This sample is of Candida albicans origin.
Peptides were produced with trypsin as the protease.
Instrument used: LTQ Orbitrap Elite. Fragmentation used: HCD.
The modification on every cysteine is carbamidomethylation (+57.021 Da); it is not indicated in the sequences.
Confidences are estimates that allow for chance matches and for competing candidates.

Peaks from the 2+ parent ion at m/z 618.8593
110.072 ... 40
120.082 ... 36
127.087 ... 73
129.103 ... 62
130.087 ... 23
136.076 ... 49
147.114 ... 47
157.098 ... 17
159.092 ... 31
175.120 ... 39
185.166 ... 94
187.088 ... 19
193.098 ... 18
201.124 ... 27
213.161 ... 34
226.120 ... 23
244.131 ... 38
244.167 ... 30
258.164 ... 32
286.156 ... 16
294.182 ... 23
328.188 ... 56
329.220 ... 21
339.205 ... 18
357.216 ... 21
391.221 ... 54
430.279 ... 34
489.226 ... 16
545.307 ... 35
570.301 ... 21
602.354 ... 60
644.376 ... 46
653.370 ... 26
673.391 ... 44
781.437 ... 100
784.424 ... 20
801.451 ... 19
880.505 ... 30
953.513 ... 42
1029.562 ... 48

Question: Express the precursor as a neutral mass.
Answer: 1235.704 Da, calculated as (m/z − 1.00728) × 2.

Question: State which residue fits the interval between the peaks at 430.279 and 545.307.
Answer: Here the gap is 115.028, a match for aspartate (D) with its residue mass of 115.027.

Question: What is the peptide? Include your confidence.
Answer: VGSLVHVDAALR
Posterior probability: 99%
Other candidates: none close

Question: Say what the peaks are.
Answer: y1 at 175.120 | y4 at 430.279 | y5 at 545.307 | y6 at 644.376 | y7 at 781.437 | y7^2+ at 391.221 | y8 at 880.505 | b2 at 157.098 | b3 at 244.131 | b4 at 357.216 | b3-H2O at 226.120 | b4-H2O at 339.205 | a2 at 129.103 | a4 at 329.220 | imm(H) at 110.072

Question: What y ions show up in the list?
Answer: y1, y4, y5, y6, y7 and y8.